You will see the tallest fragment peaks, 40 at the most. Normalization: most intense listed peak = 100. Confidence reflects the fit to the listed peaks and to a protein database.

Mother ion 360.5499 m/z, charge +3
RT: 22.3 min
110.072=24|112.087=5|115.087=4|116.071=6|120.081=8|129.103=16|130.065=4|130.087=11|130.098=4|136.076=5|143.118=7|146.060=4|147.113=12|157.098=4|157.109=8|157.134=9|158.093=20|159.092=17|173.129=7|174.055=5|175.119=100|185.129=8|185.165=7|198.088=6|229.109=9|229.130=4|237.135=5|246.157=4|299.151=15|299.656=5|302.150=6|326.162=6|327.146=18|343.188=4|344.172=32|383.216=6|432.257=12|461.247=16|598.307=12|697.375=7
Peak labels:
175.119 y1 +R
246.157 y2 +A
461.247 y5 +SGA
598.307 y6 +H
299.656 y6++
697.375 y7 +V
157.109 y1-H2O
158.093 y1-NH3
229.130 y2-NH3
143.118 a2
157.134 int AL-CO
185.129 int AL
237.135 int VH
110.072 immonium H
112.087 immonium R-NH3
Possible identities: {"VALVVHSGAAR": "99%"}
PTMs: none | Formula: C47H82N16O13 | Theoretical neutral mass: 1078.6247 Da | Cleavages seen: 5 of 10 | Residues whose order the peaks leave open: V1-V4, S7-A9

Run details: Sample species: Mus musculus. Conditions of this sample: strain: C57BL/6J; material: isolated lung alveolar type 2 cells; genotype: wild type (WT/CreERT). Proteins were proteolysed with trypsin. MS/MS on Q Exactive HF, fragmentation by HCD.